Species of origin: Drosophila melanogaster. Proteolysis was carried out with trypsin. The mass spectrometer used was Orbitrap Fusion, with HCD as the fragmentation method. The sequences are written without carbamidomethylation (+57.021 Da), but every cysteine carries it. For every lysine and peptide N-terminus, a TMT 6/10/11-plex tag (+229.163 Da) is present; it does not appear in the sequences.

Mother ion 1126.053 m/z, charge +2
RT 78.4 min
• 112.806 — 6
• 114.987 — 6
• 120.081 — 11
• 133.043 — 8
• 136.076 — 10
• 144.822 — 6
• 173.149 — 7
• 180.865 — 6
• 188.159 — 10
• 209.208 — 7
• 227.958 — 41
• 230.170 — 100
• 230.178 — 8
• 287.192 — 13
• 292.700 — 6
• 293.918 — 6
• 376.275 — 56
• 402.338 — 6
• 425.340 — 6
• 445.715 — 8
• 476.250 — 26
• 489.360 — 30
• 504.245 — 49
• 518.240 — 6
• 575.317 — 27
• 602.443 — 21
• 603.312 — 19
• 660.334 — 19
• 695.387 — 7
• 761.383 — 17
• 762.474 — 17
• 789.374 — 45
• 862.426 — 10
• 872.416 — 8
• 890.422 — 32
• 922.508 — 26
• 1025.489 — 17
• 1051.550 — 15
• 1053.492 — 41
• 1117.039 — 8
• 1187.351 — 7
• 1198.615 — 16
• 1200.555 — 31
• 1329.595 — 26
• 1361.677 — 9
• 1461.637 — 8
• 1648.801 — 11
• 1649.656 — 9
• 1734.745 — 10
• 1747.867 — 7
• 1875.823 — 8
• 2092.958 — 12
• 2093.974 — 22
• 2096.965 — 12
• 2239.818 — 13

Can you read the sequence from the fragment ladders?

With m/z 1126.053 and charge 2+, the precursor has a neutral mass of 2250.091 Da.

y ions read from the C-terminal end; the starting point is water plus a proton (19.018):
y1 376.275: +357.257 = K(+229.16)
y2 489.360: +113.085 = L/I
y3 602.443: +113.083 = L/I
y4 762.474: +160.031 = C(+57.02)
y5 922.508: +160.034 = C(+57.02)
y6 1051.550: +129.042 = E
y7 1198.615: +147.065 = F
y8 1361.677: +163.062 = Y
y? 1648.801: +287.124 = tentatively M + R, or T + W, order unknown
y? 1747.867: +99.066 = V
Remainder from the last y ion to MH+: 503.23 = tentatively C(+57.02) + N, after taking off the terminal +229.16, order unknown

b-ion series, N-terminus onward, starting at 1.007 (a proton):
b1 287.192: +286.185 = G with the terminal +229.16
b3 504.245: +217.053 = tentatively C(+57.02) + G, order unknown
b4 603.312: +99.067 = V
b5 660.334: +57.022 = G
b6 789.374: +129.040 = E
b7 890.422: +101.048 = T
b8 1053.492: +163.070 = Y
b9 1200.555: +147.063 = F
b10 1329.595: +129.040 = E
b12 1649.656: +320.061 = possibly C(+57.02) + C(+57.02)
b14 1875.823: +226.167 = possibly L/I + L/I
End of the b ladder to MH+ - H2O: 357.27 = K(+229.16)

Result: G(217.053 Da)VGETYFECCLLK, incomplete where a mass is shown. L = Leu or Ile.

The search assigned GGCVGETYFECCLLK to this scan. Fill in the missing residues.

217.053 = GC(+57.02) (calculated 217.052)
The whole peptide comes to 2250.089 Da, against 2250.091 measured.

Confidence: high, 99%
Labelled peaks:
- imm F, 120.081
- imm C(cam), 133.043
- imm Y, 136.076
- tag ion, 230.170
- b1, 287.192
- y1, 376.275
- a3, 476.250
- y2, 489.360
- b3, 504.245
- a4, 575.317
- y3, 602.443
- b4, 603.312
- b5, 660.334
- a6, 761.383
- y4, 762.474
- b6, 789.374
- a7, 862.426
- b7-H2O, 872.416
- b7, 890.422
- y5, 922.508
- a8, 1025.489
- y6, 1051.550
- b8, 1053.492
- parent-H2O++, 1117.039
- y7, 1198.615
- b9, 1200.555
- b10, 1329.595
- y8, 1361.677
- y11, 1648.801
- b12, 1649.656
- y12, 1747.867
- b14, 1875.823